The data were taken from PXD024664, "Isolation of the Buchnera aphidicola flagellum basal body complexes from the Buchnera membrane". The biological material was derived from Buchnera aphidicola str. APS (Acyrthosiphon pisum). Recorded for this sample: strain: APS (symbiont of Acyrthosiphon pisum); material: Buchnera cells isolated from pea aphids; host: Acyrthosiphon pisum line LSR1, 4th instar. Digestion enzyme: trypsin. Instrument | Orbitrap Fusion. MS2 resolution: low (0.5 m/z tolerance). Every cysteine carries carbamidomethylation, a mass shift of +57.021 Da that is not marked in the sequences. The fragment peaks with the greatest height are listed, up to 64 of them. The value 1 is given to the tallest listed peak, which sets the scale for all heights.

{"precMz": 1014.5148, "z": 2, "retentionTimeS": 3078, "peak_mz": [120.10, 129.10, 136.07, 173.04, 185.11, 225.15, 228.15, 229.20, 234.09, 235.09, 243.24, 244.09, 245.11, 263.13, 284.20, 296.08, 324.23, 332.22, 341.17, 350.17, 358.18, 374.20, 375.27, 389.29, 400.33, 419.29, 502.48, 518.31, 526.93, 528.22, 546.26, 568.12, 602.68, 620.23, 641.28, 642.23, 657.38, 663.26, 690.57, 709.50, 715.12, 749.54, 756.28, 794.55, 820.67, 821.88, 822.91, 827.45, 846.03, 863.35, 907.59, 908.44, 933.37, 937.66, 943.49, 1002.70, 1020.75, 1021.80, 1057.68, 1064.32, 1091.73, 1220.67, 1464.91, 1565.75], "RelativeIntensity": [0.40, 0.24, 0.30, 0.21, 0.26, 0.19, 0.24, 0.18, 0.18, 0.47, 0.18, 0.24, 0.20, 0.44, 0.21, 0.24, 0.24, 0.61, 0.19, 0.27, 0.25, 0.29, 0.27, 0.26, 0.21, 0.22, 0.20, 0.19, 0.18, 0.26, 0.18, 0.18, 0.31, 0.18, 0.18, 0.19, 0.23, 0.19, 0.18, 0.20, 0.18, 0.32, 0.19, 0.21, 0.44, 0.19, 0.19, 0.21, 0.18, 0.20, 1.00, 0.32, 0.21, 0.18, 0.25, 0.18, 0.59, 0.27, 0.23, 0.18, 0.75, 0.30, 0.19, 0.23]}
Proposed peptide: YVSITDEEAISAFQVLSR
Certainty: 99%
Precursor mass error: -3.0 ppm; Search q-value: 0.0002; Protein match: Tryptophan synthase beta chain (trpB, Q44685); Location: 322-339; Observed mass: 2027.015 Da
Annotation:
imm F	120.10
a2	235.09
b2	263.13
b3-H2O	332.22
b3	350.17
b5-H2O or y10²⁺	546.26
y5	602.68
y6	749.54
y7	820.67
y8	907.59
y8+i	908.44
y17²⁺	933.37
b8	937.66
y9-H2O	1002.70
y9	1020.75
y9+i	1021.80
y10	1091.73
y11	1220.67
y13	1464.91
y14	1565.75